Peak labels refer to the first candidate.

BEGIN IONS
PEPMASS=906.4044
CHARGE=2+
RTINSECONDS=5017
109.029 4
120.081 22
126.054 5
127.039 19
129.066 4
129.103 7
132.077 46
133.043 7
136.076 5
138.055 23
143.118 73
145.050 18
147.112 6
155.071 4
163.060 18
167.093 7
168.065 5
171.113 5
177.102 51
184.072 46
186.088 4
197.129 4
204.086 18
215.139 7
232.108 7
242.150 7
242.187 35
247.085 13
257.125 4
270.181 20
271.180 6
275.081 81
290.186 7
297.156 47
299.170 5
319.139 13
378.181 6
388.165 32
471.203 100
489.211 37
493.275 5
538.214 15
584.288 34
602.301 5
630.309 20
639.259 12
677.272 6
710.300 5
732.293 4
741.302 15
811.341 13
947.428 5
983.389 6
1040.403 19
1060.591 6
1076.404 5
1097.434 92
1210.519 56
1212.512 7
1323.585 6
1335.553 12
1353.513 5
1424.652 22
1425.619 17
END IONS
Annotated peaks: y1-H2O (129.103), Imm-C(cam) (133.043), internal IG-CO (143.118), y1 (147.112), internal IG (171.113), internal IT-H2O (197.129), internal IT (215.139), a2 (247.085), b2 (275.081), y3 (378.181), b3 (388.165), b4-H2O (471.203), b4 (489.211), y4 (538.214), b5-H2O (584.288), b5 (602.301), y5 (639.259), y6 (710.300), y7 (811.341), y9 (983.389), y10 (1040.403), y11 (1097.434), y12 (1210.519), y13 (1323.585), y14 (1424.652)
Call: (+57.02)-GC(+57.02)ITIIGGGDTATC(+57.02)C(+57.02)AK
Estimated probability: 85%
PTMs: carbamidomethylation on the N-terminus, carbamidomethylation on C2, carbamidomethylation on C14 and carbamidomethylation on C15; Chemical formula: C71H122N22O27S3; Calculated monoisotopic mass: 1810.8012 Da; Bonds covered: 13 of 16; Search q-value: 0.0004

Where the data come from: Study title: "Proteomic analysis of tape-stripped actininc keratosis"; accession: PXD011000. The sample was taken from Homo sapiens. Tape-stripped stratum corneum; RapiGest extraction with sonication and heating, TCEP reduction, iodoacetamide alkylation, trypsin digestion, Oasis HLB desalting; label-free LC-MS/MS on Q Exactive. Experimental condition: material: skin stratum corneum (tape strip); clinical group: normal skin. For digestion, trypsin was used. MS/MS on Q Exactive, fragmentation by HCD.